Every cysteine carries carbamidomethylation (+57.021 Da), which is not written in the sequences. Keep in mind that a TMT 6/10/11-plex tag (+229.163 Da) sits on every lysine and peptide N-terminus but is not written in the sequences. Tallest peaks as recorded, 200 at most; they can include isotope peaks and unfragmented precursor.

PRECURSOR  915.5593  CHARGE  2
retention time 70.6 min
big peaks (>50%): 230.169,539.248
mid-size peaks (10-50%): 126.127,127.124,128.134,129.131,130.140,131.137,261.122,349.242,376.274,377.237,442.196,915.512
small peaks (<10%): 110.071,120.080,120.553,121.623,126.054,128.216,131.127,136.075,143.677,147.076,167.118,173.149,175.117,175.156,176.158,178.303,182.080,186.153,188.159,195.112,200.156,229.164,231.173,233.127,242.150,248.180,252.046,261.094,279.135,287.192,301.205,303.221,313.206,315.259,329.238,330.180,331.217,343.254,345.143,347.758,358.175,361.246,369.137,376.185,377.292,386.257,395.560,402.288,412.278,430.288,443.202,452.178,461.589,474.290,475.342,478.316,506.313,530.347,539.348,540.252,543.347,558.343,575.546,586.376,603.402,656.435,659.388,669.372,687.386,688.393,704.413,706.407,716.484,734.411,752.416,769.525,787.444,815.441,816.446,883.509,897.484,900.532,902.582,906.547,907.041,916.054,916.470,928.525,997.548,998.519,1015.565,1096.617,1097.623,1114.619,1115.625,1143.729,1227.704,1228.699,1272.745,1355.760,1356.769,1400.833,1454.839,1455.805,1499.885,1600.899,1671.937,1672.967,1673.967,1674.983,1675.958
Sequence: TVQEQLSVLQVK
Chance of being right: 99%
Other possibilities: n/a
Chemical formula: C76[13C]8H146N18[15N]2O24
Calculated mass: 1829.1028 Da
Error: +0.7 ppm
Matched intensity: 45%
Backbone bonds with an ion: 11 of 11
From protein: Kinesin-like protein KIF15 (Kif15, Q6P9L6)
Residues: 721-732
Taxon: Mus musculus
Precursor neutral mass: 1829.104 Da
Peak labels:
mz,ion
126.127,tag reporter
127.124,tag reporter
128.134,tag reporter
129.131,tag reporter
130.140,tag reporter
131.137,tag reporter
230.169,intact tag
231.173,intact tag M+1
303.221,a1
331.217,b1
376.274,y1
402.288,a2
412.278,b2-H2O
430.288,b2
475.342,y2
530.347,a3
558.343,b3
586.376,y3-NH3
603.402,y3
659.388,a4
669.372,b4-H2O
687.386,b4
688.393,b4 M+1
716.484,y4
787.444,a5
815.441,b5
816.446,b5 M+1
900.532,a6
902.582,y6
906.547,prec-H2O²⁺
907.041,prec-NH3²⁺
928.525,b6
997.548,b7-H2O
998.519,b7-NH3
1015.565,b7
1096.617,b8-H2O
1097.623,b8-H2O M+1
1114.619,b8
1115.625,b8 M+1
1143.729,y8
1227.704,b9
1228.699,b9 M+1
1355.760,b10
1356.769,b10 M+1
1400.833,y10
1454.839,b11
1499.885,y11

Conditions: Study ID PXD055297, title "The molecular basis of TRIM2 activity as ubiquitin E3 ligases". Organisms in this study: Homo sapiens and Mus musculus. Conditions of this sample: method: TMT isobaric labelling, high pH reversed-phase fractionation, nanoLC-MS/MS DDA; fraction: fraction 3. Protease: trypsin. Method used for fragmentation: HCD.